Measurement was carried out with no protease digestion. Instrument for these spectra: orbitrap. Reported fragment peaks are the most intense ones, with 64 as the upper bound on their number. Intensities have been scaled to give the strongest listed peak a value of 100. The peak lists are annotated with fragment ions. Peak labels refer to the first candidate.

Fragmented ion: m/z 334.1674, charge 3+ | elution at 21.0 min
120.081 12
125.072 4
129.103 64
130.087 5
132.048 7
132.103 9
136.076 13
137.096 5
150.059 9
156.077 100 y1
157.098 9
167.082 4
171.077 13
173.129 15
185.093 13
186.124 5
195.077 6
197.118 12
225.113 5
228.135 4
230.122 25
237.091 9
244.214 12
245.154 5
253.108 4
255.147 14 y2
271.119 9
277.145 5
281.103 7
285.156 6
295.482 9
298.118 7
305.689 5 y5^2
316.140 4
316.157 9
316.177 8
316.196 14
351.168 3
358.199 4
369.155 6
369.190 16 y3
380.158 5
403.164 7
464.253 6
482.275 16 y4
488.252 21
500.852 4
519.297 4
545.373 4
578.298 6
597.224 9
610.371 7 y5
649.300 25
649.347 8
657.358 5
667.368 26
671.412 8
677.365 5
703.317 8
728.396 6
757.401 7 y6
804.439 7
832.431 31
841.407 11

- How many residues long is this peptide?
  8 residues.

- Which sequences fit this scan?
  - NEM[Oxidation]KLNVH (confidence 0.99)

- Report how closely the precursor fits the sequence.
  theoretical_mz=334.1675; error=-0.4 ppm.

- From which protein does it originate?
  Thioredoxin reductase-like selenoprotein T (SELENOT, P62341), residues 179 to 186.